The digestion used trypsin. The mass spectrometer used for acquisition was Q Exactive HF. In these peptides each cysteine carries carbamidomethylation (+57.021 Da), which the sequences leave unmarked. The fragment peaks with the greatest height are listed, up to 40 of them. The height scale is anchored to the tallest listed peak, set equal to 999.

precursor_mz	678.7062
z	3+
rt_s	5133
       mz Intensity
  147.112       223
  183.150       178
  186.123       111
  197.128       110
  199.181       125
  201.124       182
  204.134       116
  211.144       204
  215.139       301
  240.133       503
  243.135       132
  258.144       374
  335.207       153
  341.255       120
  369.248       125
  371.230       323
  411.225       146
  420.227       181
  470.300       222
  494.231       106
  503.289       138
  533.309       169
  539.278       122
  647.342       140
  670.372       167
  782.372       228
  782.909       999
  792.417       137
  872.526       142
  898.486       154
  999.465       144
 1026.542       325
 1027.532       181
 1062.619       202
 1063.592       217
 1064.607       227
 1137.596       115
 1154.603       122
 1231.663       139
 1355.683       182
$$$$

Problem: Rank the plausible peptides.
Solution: EKLVPLAEQGADIHICLK
Confidence: firm

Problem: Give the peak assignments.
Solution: {"y(1)": 147.112, "int(PL-CO)": 183.150, "int(VP)": 197.128, "int(PL)": 211.144, "b(2)-H2O": 240.133, "b(2)": 258.144, "int(KLV)": 341.255, "b(3)": 371.230, "int(PLAE)": 411.225, "y(3)": 420.227, "b(4)": 470.300, "y(4)": 533.309, "y(5)": 670.372, "y(14) 2+": 782.909, "y(7)": 898.486, "y(9)": 1026.542, "y(10)": 1154.603}

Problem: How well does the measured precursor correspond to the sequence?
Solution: m/z calculated: 678.7066. Resulting error: -0.6 ppm.

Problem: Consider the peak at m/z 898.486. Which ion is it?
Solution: m/z 898.486 is due to y(7), that is, the last 7 residues (DIHICLK), charge 1+.

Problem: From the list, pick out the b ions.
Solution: b2, b3 and b4.

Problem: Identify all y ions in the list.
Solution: y1, y3, y4, y5, y7, y9, y10 and y14.